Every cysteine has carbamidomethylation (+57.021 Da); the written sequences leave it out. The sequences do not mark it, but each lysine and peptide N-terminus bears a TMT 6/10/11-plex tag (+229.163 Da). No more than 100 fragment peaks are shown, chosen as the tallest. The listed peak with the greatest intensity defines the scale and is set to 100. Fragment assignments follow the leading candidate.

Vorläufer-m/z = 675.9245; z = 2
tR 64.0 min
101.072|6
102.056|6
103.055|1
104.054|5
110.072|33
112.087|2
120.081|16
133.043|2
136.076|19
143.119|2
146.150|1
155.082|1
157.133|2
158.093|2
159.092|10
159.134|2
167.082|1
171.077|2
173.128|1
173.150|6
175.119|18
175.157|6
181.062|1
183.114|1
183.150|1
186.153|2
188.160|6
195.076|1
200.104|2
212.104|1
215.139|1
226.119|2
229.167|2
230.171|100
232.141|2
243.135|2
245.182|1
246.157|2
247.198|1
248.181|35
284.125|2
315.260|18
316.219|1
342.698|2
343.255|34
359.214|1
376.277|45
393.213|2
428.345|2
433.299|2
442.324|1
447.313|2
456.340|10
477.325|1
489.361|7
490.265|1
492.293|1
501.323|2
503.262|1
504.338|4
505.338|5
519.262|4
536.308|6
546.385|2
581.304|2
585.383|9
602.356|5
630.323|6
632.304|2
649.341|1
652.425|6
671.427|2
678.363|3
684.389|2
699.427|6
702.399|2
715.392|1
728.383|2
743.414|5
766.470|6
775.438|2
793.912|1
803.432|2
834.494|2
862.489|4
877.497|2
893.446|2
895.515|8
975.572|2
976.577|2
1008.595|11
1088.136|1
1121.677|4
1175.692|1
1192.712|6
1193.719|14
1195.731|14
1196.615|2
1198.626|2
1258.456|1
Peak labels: {"376.277": "y1 +K", "489.361": "y2 +L", "652.425": "y3 +Y", "766.470": "y4 +N", "895.515": "y5 +E", "1008.595": "y6 +I", "343.255": "b1 +I", "456.340": "b2 +I", "585.383": "b3 +E", "699.427": "b4 +N", "862.489": "b5 +Y", "975.572": "b6 +L", "877.497": "y5-H2O", "315.260": "a1", "428.345": "a2", "671.427": "a4", "834.494": "a5", "102.056": "immonium E", "136.076": "immonium Y", "230.171": "cleaved tag", "976.577": "b6 13C"}
Best hit: IIENYLK - 85%; or ILENYLK - 15%
The sequence fits with Ile and with Leu.
Theoretical neutral mass: 1349.8324 Da
Explained intensity: 50%
Cleavages seen: 6 of 6
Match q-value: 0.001

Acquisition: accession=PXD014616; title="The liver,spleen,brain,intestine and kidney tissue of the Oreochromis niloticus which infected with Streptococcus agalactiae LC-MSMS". Species sampled: Oreochromis niloticus niloticus. For digestion, trypsin was used. The peptide ions were fragmented by HCD; the mass spectrometer was Q Exactive.